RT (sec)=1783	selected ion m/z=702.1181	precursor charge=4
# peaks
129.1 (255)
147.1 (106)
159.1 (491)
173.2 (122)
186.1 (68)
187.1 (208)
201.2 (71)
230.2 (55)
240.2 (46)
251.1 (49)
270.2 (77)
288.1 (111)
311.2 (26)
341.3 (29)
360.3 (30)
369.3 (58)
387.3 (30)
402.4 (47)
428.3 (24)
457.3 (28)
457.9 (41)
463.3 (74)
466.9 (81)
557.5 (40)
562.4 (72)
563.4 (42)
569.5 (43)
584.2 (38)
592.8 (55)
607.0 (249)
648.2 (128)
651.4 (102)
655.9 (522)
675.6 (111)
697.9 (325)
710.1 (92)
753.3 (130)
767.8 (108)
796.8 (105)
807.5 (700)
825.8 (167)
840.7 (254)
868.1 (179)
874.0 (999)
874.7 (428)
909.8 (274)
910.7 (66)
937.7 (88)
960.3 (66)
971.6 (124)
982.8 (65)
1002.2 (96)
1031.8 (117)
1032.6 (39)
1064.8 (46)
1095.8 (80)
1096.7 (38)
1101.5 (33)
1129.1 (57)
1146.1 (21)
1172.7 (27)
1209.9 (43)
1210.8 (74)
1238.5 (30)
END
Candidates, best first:
1. SVTVTQKVEEHEETFEEKLVSTKK	99%
Mods: none
Elemental formula: C122H201N31O44
Monoisotopic mass: 2804.4444 Da
Mass error: -0.4 ppm
Explained intensity: 50%
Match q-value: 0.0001
Protein's organism: Mus musculus
Neutral mass: 2804.443 Da
Residues the ladder does not order: S1-V2, T5-Q6, V8-E10, E12-E16, K18-L19, S21-K23
Interpreted peaks: y1-H2O = 129.1 | y1 = 147.1 | a2 = 159.1 | b2 = 187.1 | b3-H2O = 270.2 | b3 = 288.1 | b4-H2O = 369.3 | b4 = 387.3 | y7 2+ = 402.4 | y4 = 463.3 | y8 2+ = 466.9 | y5 = 562.4 | y6 or b12-H2O 2+ = 675.6 | p-H2O 4+ = 697.9 | y20 3+ = 807.5 | y22 3+ = 874.0 | b16 2+ = 937.7 | b17 2+ = 1002.2 | y17 2+ = 1031.8 | y18 2+ = 1095.8 | b10 = 1101.5 | b11 = 1238.5

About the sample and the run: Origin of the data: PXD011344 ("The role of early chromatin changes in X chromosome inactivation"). Organism: Mus musculus. The sample: strain: TX1072 female embryonic stem cell line or derived clone; material: embryonic stem cell nuclear extract; extract: anti-FLAG immunoprecipitation, on-bead digest. The proteins underwent trypsin digestion. Instrument: Orbitrap Fusion; fragmentation: HCD. Fragment tolerance: 0.5 m/z.